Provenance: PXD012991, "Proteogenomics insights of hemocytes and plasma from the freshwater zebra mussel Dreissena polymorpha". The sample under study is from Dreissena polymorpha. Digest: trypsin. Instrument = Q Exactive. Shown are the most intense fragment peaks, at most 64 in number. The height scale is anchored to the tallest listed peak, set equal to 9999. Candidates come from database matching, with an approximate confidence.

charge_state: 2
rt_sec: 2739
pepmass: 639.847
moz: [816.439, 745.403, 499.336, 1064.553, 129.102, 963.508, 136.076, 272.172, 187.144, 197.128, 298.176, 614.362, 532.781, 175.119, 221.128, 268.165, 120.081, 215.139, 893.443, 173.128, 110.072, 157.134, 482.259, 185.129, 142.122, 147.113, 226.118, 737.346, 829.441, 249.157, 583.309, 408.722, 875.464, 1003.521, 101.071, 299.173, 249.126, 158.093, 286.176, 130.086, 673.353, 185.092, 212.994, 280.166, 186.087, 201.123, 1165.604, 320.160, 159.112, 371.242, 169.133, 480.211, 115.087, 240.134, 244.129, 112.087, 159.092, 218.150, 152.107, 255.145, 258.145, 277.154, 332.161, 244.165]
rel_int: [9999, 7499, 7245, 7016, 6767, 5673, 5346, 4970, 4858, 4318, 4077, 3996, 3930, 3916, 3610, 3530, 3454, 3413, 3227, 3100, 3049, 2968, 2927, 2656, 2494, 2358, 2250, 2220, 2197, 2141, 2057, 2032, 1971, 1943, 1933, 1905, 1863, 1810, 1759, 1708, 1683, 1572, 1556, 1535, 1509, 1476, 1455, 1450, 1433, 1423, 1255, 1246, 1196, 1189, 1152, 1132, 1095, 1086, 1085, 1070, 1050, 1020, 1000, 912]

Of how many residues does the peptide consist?
Number of residues: 11.

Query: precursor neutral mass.
Subtract 1.00728 from the m/z and multiply the result by 2: 1277.679 Da.

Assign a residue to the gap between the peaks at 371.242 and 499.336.
For a gap of 128.094, the match is lysine (K), with residue mass 128.095.

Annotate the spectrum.
175.119	y1
272.172	y2
371.242	y3
499.336	y4
614.362	y5
745.403	y6
816.439	y7
408.722	y7^2+
963.508	y8
482.259	y8^2+
1064.553	y9
532.781	y9^2+
1165.604	y10
583.309	y10^2+
215.139	b2
158.093	y1-NH3
255.145	y2-NH3
299.173	y5-NH3^2+
197.128	b2-H2O
298.176	b3-H2O
187.144	a2
221.128	int(TF-CO)
244.129	int(DK)
249.126	int(TF)
320.160	int(TFA)
112.087	Imm-R-NH3
120.081	Imm-F

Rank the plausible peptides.
LTTFAMDKVPR (confidence 0.99)

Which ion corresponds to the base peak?
mz=816.439; ion=y7; description=the last 7 residues (AMDKVPR), charge 1+

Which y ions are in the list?
y1, y2, y3, y4, y5, y6, y7, y8, y9 and y10.

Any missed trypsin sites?
Missed sites: 1, after K8.

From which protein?
proton-translocating NAD(P)(+) transhydrogenase (DPMN_021025, A0A9D4NLI1), residues 164 to 174.